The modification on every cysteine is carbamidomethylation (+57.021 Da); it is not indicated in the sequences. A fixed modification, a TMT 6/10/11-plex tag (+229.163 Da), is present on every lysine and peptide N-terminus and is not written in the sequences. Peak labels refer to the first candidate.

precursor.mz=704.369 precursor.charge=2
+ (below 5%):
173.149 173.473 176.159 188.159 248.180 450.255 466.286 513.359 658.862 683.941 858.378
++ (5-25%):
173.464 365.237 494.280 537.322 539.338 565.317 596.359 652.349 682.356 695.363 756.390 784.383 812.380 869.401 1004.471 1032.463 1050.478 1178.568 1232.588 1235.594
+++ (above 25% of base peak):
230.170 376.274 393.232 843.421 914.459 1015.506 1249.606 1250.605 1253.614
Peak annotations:
230.170	tag ion
1015.506	y7
393.232	b1
843.421	y5
914.459	y6
376.274	y1
494.280	b2
565.317	b3
596.359	y3
365.237	a1
695.363	prec-H2O++
756.390	y4
652.349	b4
1032.463	b7
869.401	b6
812.380	b5
1004.471	a7
539.338	y2
784.383	a5
537.322	a3
466.286	a2
Best candidate: YTASCGYK
Confidence in the match: 99%
Alternative assignments: none
Mods: only the fixed ones
Chemical formula: C57[13C]8H100N12[15N]2O18S
Calculated mass: 1406.7270 Da
Intensity explained: 57%
Bond coverage: 7 of 7
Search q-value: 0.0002
Source protein: FAD-binding PCMH-type domain-containing protein (CTHT_0069200, G0SH96)
Position in protein: 208-215
Species: Chaetomium thermophilum
Neutral mass: 1406.723 Da
Order not shown by the fragments: none

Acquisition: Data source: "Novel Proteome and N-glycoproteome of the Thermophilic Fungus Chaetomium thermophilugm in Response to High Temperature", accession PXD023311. Taxonomy: Thermochaetoides thermophila. The sample: strain: CGMCC 3.17990; material: mycelium; medium: CCM medium; time: 3 days growth; temperature: 30, 50 and 55 °C mixed in one TMT set; fraction: 14. Proteolysis was carried out with trypsin. How were the spectra acquired? On Q Exactive Plus, using HCD.